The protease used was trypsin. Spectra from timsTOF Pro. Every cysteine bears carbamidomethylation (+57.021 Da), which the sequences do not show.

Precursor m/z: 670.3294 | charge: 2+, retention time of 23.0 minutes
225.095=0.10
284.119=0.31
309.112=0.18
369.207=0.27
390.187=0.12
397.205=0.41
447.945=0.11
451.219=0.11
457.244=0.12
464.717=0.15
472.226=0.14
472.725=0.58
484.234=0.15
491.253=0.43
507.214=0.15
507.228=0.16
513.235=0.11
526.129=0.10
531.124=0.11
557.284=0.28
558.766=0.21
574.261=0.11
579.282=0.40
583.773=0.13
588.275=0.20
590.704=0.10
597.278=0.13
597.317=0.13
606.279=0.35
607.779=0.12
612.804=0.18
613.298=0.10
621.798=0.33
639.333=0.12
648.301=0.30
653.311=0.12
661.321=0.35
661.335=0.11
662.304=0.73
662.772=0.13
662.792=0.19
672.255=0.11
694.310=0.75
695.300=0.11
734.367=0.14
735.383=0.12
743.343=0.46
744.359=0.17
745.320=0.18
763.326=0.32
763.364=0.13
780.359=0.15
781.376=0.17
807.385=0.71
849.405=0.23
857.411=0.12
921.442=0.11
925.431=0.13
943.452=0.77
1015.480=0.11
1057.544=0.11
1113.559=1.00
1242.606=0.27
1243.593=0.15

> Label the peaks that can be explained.
  1113.559 y10
  943.452 y8
  743.343 y6
  491.253 y4
  397.205 b4
  606.279 y5
  621.798 y11^2+
  284.119 b3
  557.284 y10^2+
  369.207 a4
  1242.606 y11
  849.405 b8
  588.275 y5-H2O
  612.804 y11-H2O^2+
  484.234 b5
  472.226 y8^2+
  734.367 b7
  597.278 b11^2+
  925.431 y8-H2O
  597.317 b6
  661.335 prec-H2O^2+
  613.298 y11-NH3^2+

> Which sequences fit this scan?
1) PEGLSIHDGTWK	confident

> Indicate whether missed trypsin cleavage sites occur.
Zero.

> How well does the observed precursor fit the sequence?
theoretical_mz=670.3357; error=-9.4 ppm.